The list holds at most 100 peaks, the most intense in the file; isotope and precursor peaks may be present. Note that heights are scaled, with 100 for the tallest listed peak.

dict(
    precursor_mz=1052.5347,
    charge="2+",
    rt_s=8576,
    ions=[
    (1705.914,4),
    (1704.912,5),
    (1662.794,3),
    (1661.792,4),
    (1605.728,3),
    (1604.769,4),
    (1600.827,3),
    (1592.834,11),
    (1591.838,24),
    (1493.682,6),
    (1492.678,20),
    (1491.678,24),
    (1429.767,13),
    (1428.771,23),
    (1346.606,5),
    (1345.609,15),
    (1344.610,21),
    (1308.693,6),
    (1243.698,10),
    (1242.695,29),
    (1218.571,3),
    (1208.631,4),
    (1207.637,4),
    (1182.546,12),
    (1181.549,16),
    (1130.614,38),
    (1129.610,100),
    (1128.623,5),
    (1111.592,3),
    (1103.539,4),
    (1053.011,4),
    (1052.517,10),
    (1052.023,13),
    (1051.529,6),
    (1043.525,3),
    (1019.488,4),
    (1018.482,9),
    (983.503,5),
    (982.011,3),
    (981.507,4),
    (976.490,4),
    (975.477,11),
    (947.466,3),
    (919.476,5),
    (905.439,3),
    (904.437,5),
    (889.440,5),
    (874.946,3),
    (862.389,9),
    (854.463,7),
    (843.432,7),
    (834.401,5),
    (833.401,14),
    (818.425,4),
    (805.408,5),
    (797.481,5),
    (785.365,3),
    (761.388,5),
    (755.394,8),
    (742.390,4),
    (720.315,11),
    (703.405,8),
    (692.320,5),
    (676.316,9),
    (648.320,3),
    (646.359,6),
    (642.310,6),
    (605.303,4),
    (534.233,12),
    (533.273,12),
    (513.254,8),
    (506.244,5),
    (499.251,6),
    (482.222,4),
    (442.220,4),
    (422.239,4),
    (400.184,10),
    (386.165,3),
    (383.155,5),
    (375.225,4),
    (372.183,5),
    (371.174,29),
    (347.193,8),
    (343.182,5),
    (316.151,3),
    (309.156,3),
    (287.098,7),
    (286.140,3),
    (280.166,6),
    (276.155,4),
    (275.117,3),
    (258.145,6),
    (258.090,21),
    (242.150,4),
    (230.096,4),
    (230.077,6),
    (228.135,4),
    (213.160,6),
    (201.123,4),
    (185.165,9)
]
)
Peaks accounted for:
| m/z | ion |
|---|---|
| 1129.610 | y10 |
| 1130.614 | y10 isotope |
| 1242.695 | y11 |
| 371.174 | int. PC(cam)I |
| 1591.838 | y13 |
| 1428.771 | y12 |
| 833.401 | int. PC(cam)IYWL |
| 1429.767 | y12 isotope |
| 975.477 | b8 |
| 1592.834 | y13 isotope |
| 720.315 | int. PC(cam)IYW |
| 1243.698 | y11 isotope |
| 862.389 | b7 |
| 676.316 | b6 |
| 703.405 | y6 |
| 513.254 | b5 |
| 642.310 | int. PLTDSQ |
| 258.145 | y2-H2O |
| 834.401 | a7 |
| 1704.912 | y14 |
| 919.476 | y8 |
| 818.425 | y7 |
| 276.155 | y2 |
| 981.507 | y16++ |
| 375.225 | y3 |
| 1705.914 | y14 isotope |
| 982.011 | y16++ isotope |
| 648.320 | a6 |
| 1111.592 | y10-H2O |
Putative peptide: AAPC(cam)IYWLPLTDSQIVQ(deam)K (strong, 90%)
Modifications: carbamidomethylation on C4 and deamidation on Q17
Precursor error: -7.7 ppm
Taxon: Homo sapiens
Observed mass: 2103.055 Da

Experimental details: Origin (species): Homo sapiens. For digestion, trypsin was used. The technique used to fragment the peptides was HCD.